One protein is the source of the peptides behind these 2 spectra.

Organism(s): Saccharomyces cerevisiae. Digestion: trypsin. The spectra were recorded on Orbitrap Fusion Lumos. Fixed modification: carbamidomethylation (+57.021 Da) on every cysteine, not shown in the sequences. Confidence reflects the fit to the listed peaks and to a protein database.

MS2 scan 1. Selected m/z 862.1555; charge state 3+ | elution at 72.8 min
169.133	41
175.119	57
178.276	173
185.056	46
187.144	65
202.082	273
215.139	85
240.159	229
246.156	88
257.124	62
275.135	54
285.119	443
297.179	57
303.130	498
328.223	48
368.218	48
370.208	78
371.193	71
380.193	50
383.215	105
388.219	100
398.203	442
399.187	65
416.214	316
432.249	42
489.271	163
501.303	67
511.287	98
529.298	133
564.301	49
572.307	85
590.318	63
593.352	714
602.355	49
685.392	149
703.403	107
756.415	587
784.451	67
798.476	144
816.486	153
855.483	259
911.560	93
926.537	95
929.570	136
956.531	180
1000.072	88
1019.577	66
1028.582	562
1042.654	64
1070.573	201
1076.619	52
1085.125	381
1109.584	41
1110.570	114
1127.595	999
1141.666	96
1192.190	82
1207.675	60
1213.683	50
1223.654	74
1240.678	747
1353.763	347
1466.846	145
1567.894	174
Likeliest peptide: NSNTLIGFK[+42.0106]TLILGNTVYPLHAR
Match confidence: 0.85
Alternatives: NSTNLIGFK[+42.0106]TLILGNTVYPLHAR (0.05)
These differ by one swap of neighbours.
Identified fragments (top candidate): 175.119 y1 | 185.056 b2-NH3 | 187.144 internal TL-CO | 202.082 b2 | 215.139 internal TL | 246.156 y2 | 285.119 internal SNT-H2O | 297.179 y5^2+ | 303.130 internal SNT | 328.223 internal TLI | 383.215 y3 | 416.214 internal SNTL | 564.301 y10^2+ | 593.352 y5 | 756.415 y6 | 784.451 y14^2+ | 855.483 y7 | 956.531 y8 | 1019.577 y18-NH3^2+ | 1070.573 y9 | 1109.584 y10-H2O | 1110.570 y10-NH3 | 1127.595 y10 | 1223.654 y11-NH3 | 1240.678 y11 | 1353.763 y12 | 1466.846 y13 | 1567.894 y14

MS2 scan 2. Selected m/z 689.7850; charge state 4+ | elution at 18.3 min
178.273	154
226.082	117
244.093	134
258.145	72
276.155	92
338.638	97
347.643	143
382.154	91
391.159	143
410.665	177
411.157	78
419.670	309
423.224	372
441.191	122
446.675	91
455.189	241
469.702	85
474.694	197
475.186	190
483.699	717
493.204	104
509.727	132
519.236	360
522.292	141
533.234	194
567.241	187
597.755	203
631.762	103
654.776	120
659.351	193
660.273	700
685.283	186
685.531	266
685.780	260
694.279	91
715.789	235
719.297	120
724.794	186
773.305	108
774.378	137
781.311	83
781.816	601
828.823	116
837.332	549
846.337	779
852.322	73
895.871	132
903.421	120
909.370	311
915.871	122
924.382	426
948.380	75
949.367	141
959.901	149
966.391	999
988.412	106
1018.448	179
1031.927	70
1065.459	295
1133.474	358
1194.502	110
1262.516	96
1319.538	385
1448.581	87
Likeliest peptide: PEEHSNSGAGVENEGEDDEDHVFEK
Match confidence: 0.99
Identified fragments: 226.082 internal EN-H2O | 244.093 internal EN | 258.145 y2-H2O | 276.155 y2 | 338.638 b6-H2O^2+ | 347.643 b6^2+ | 382.154 b7-H2O^2+ | 391.159 b7^2+ | 410.665 b8-H2O^2+ | 411.157 b8-NH3^2+ | 419.670 b8^2+ | 423.224 y3 | 446.675 b9-NH3^2+ | 455.189 b9^2+ | 474.694 b10-H2O^2+ | 483.699 b10^2+ | 493.204 b4 | 509.727 y8^2+ | 522.292 y4 | 533.234 b11^2+ | 567.241 y9^2+ | 597.755 b12^2+ | 631.762 y10^2+ | 654.776 b13^2+ | 659.351 y5 | 660.273 y11^2+ | 685.283 precursor-H2O^4+ | 685.531 precursor-NH3^4+ | 685.780 precursor-NH3^4+ iso1 | 694.279 b6 | 715.789 y12-H2O^2+ | 719.297 b14^2+ | 724.794 y12^2+ | 773.305 y13-NH3^2+ | 774.378 y6 | 781.311 b7 | 781.816 y13^2+ | 837.332 y14-H2O^2+ | 846.337 y14^2+ | 895.871 y15^2+ | 903.421 y7 | 909.370 b9 | 915.871 y16-NH3^2+ | 924.382 y16^2+ | 948.380 b10-H2O | 949.367 b10-NH3 | 959.901 y17^2+ | 966.391 b10 | 988.412 y18^2+ | 1018.448 y8 | 1031.927 y19^2+ | 1065.459 b11 | 1133.474 y9 | 1194.502 b12 | 1262.516 y10 | 1319.538 y11 | 1448.581 y12

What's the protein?
DNA replication licensing factor MCM3 (MCM3, P24279).

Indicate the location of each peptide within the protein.
NSNTLIGFKTLILGNTVYPLHAR (310-332), PEEHSNSGAGVENEGEDDEDHVFEK (600-624).

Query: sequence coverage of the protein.
In residues: 48 of 971, or 5%.